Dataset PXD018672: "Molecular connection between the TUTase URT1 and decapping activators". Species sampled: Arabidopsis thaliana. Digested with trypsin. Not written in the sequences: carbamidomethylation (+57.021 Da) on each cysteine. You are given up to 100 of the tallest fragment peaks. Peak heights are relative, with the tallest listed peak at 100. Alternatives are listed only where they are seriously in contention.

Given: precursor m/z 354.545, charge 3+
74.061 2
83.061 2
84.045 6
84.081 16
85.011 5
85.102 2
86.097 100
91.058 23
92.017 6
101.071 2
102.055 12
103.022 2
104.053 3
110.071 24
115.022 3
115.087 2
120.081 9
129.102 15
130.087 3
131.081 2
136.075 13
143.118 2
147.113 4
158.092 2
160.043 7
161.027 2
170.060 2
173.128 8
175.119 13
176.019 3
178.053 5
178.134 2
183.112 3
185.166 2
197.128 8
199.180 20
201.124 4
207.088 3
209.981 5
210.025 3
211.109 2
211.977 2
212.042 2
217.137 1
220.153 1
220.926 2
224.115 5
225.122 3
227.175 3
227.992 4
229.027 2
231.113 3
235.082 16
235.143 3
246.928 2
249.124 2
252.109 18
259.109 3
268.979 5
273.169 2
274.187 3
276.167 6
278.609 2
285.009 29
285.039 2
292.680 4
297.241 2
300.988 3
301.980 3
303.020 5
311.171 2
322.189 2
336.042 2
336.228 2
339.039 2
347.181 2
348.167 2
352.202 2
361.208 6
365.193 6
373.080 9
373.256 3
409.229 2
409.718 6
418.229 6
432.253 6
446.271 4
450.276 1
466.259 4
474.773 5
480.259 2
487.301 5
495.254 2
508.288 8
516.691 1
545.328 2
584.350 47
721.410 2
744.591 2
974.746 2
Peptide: LINHPNVVR
Probability: 0.99
PTMs: none
Calculated mass: 1060.6142 Da
Intensity explained: 41%
Stretches of unproven order: none
Fragment annotation: {"86.097": "immonium L/I", "584.350": "y5", "110.071": "immonium H", "199.180": "a2", "175.119": "y1", "365.193": "int INH", "418.229": "y7++", "409.718": "y7-NH3++", "361.208": "y6++", "487.301": "y4", "474.773": "y8++", "466.259": "y8-NH3++", "292.680": "y5++", "227.175": "b2", "373.256": "y3", "274.187": "y2", "721.410": "y6", "311.171": "int PNV", "158.092": "y1-NH3"}